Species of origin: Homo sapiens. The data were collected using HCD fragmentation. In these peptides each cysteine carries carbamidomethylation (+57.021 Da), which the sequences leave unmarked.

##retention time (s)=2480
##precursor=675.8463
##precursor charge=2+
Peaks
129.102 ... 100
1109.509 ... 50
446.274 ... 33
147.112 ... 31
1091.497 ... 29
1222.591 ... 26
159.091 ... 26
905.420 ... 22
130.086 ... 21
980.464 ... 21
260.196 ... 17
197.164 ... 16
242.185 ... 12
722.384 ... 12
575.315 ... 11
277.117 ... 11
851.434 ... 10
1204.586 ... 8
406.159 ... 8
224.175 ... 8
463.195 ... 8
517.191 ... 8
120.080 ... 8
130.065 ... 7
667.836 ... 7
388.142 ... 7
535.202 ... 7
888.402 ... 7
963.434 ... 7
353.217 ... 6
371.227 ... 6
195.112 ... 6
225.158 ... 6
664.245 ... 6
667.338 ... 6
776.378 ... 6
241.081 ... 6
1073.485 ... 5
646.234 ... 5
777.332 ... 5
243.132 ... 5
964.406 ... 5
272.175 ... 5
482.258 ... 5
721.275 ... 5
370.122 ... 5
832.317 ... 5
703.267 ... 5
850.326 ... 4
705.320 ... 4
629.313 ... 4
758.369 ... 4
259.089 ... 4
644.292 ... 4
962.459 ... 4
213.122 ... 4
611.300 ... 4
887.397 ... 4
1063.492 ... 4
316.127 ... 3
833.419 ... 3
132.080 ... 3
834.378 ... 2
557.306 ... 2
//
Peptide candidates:
1. KLEEEFEWLK - 0.99
Mods: none
Molecular formula: C64H95N13O19
Theoretical neutral mass: 1349.6867 Da
Precursor error: -6.4 ppm
Observed mass: 1349.678 Da
Fragment matches:
120.080,imm F
129.102,y1-H2O
130.086,y1-NH3
147.112,y1
159.091,imm W
224.175,b2-H2O
225.158,b2-NH3
241.081,internal-EE-H2O
242.185,b2
243.132,internal-LE
259.089,internal-EE
260.196,y2
277.117,internal-EF
316.127,internal-EW
353.217,b3-H2O
371.227,b3
406.159,internal-EEF
446.274,y3
463.195,internal-FEW
482.258,b4-H2O
535.202,internal-EEEF
557.306,y4-H2O
575.315,y4
611.300,b5-H2O
629.313,b5
667.338,precursor-NH3++
667.836,precursor-NH3++ isotope
722.384,y5
758.369,b6-H2O
776.378,b6
833.419,y6-H2O
888.402,b7-NH3
905.420,b7
962.459,y7-H2O
963.434,y7-NH3
980.464,y7
1073.485,b8-H2O
1091.497,b8
1109.509,y8
1204.586,b9
1222.591,y9